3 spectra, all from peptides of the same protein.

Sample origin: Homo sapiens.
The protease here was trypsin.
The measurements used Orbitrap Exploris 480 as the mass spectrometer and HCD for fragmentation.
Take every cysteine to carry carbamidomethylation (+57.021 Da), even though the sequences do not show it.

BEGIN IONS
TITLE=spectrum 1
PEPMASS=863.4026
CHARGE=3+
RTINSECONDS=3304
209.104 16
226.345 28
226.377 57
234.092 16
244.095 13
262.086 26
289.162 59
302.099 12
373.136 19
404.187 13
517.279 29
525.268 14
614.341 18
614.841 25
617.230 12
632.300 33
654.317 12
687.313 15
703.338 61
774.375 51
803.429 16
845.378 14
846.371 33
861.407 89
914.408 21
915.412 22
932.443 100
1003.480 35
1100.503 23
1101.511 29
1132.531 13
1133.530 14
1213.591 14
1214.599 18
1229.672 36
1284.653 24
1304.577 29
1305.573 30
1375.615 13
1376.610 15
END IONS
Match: CTPGTGLGTSPALAGDEAASAADLDNR
Estimated confidence: 0.99
Fragment matches: y9 at 932.44, y8 at 861.41, y6 at 703.34, y2 at 289.16, y7 at 774.38, y10 at 1003.48, y5 at 632.30, y13 13C at 1305.57, b12 13C at 1101.51, y13 at 1304.58, y4 at 517.28, b2 at 262.09, b12 at 1100.50, y9-17 at 915.41, b10-18 at 914.41, int. AGDE at 373.14, b13 13C at 1214.60, a2 at 234.09, y14 13C at 1376.61, b7 at 687.31, b9 at 845.38, int. PALAGD at 525.27, y11 13C at 1133.53, b13 at 1213.59, y3 at 404.19, int. AGD at 244.10, y11 at 1132.53, y14 at 1375.62, int. GDE at 302.10

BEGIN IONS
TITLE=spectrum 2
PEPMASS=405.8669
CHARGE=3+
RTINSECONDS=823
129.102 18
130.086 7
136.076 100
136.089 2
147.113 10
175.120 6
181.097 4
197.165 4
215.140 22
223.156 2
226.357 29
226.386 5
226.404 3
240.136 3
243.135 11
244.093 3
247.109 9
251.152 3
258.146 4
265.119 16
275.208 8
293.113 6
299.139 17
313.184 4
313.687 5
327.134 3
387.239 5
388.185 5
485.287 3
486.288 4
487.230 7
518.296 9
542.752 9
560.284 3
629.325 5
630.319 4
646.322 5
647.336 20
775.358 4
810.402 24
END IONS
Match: LEYYENEKK
Estimated confidence: 0.99
Fragment matches: immonium Y at 136.08, y6 at 810.40, a2 at 215.14, y5 at 647.34, y1-18 at 129.10, int. YY-28 at 299.14, int. EY-28 at 265.12, b2 at 243.14, y1 at 147.11, y4 at 518.30, y8-18^2 at 542.75, y2 at 275.21, y7^2 at 487.23, y1-17 at 130.09, int. EY at 293.11, y5-18 at 629.33, b3-18 at 388.19, int. EK at 258.15, int. YY at 327.13, int. EK-18 at 240.14, int. EN at 244.09

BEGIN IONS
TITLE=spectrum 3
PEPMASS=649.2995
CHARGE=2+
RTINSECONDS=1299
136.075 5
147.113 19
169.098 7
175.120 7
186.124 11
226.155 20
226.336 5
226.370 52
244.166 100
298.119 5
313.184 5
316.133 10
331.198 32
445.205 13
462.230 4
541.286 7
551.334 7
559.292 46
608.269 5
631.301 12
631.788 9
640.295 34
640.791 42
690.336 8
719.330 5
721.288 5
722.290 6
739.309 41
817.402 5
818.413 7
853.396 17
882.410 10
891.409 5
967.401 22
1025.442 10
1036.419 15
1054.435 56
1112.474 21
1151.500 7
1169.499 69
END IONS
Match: KGSGDYMPMSPK
Estimated confidence: 0.99
Fragment matches: y2 at 244.17, y11 at 1169.50, b10 at 1054.44, y5 at 559.29, p-17^2 at 640.79, b7 at 739.31, p-18^2 at 640.30, y3 at 331.20, b9 at 967.40, y10 at 1112.47, y2-18 at 226.16, y1 at 147.11, y7 at 853.40, b10-18 at 1036.42, b5 at 445.21, b2 at 186.12, int. PMS at 316.13, y9 at 1025.44, y6 at 690.34, y5-18 at 541.29, b2-17 at 169.10, b6 at 608.27, immonium Y at 136.08, y3-18 at 313.18

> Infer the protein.
Insulin receptor substrate 1 (IRS1, P35568).

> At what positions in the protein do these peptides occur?
LEYYENEKK (44-52), CTPGTGLGTSPALAGDEAASAADLDNR (494-520), KGSGDYMPMSPK (627-638).

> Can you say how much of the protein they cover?
The sequence coverage is 48 of 1242 residues, equal to 4%.